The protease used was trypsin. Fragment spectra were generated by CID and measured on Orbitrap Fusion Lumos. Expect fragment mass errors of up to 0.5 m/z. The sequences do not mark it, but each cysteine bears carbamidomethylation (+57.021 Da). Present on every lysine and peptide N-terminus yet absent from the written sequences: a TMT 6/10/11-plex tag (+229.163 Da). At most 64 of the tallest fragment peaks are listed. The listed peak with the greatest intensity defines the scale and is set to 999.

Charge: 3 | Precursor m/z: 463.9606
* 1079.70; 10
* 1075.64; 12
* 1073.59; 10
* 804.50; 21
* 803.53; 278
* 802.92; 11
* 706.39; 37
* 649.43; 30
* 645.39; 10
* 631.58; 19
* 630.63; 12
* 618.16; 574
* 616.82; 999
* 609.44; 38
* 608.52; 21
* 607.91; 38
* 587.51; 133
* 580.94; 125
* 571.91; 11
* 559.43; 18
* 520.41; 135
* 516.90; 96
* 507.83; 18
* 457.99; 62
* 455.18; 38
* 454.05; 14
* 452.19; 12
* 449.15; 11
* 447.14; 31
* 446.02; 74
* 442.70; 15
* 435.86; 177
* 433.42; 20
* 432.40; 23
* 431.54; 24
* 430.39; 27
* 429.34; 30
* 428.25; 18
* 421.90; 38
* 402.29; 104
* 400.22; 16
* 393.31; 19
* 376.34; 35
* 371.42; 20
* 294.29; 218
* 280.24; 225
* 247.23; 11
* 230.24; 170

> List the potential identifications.
1) KPGEGSK: almost certain

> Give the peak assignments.
y1 at 376.34, y3 at 520.41, y4 at 649.43, y5 at 706.39, y6 at 803.53, y6++ at 402.29, b1 at 587.51, b1++ at 294.29, b3++ at 371.42, b4++ at 435.86, parent-H2O+++ at 457.99, y6 isotope at 804.50

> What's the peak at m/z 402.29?
That peak, m/z 402.29, is y6++: the last 6 residues (PGEGSK), charge 2+.

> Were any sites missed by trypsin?
It has none.

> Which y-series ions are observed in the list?
y1, y3, y4, y5 and y6.